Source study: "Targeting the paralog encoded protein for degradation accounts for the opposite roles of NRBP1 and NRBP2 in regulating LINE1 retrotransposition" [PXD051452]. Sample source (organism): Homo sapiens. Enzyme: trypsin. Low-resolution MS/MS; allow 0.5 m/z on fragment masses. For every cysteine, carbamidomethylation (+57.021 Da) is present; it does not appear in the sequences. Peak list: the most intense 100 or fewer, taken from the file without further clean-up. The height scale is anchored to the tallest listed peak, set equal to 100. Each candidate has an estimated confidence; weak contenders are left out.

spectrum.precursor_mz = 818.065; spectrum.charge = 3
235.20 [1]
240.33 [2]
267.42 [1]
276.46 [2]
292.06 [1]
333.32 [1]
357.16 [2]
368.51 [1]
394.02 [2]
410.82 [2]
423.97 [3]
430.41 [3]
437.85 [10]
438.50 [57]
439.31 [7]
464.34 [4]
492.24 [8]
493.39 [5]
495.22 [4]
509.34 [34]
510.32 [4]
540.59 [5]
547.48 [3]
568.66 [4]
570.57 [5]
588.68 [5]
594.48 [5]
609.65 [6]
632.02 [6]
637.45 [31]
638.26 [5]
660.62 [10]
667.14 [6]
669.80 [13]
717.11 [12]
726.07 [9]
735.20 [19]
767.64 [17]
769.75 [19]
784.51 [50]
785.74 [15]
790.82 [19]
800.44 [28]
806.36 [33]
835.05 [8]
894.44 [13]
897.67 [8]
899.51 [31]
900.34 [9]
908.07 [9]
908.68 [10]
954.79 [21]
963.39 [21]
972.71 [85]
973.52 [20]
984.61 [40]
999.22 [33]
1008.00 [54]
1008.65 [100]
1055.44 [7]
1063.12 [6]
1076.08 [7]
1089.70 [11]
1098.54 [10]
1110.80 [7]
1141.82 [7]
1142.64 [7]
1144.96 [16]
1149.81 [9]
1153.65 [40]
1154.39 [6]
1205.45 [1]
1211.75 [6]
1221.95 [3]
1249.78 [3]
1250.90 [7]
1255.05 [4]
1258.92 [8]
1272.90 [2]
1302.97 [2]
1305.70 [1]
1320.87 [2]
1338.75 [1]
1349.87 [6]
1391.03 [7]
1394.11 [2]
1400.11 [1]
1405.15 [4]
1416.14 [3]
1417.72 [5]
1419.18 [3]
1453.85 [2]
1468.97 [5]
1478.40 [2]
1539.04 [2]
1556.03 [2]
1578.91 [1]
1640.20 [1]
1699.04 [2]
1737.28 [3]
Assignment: AVTGYRDPYSGSTISLFQAM(diox)QK - 85%
Mods: dioxidation on M20; From protein: Plectin (PLEC, Q15149); Location: 3569-3590; Taxon: Homo sapiens; Observed mass: 2451.173 Da
Annotation: 438.50 (y3); 509.34 (y4); 637.45 (y5); 784.51 (y6); 897.67 (y7); 984.61 (y8); 1141.82 (y20^2); 1468.97 (b14); 735.20 (b14^2); 835.05 (b16^2); 908.68 (b17^2); 972.71 (b18^2); 1008.00 (b19^2); 1089.70 (b20^2); 1153.65 (b21^2); 726.07 (b14-H2O^2); 899.51 (b17-H2O^2); 999.22 (b19-H2O^2); 1144.96 (b21-H2O^2); 464.34 (a5); 669.80 (b13-H2O^2 or b13-NH3^2); 439.31 (y3+i); 510.32 (y4+i); 638.26 (y5+i)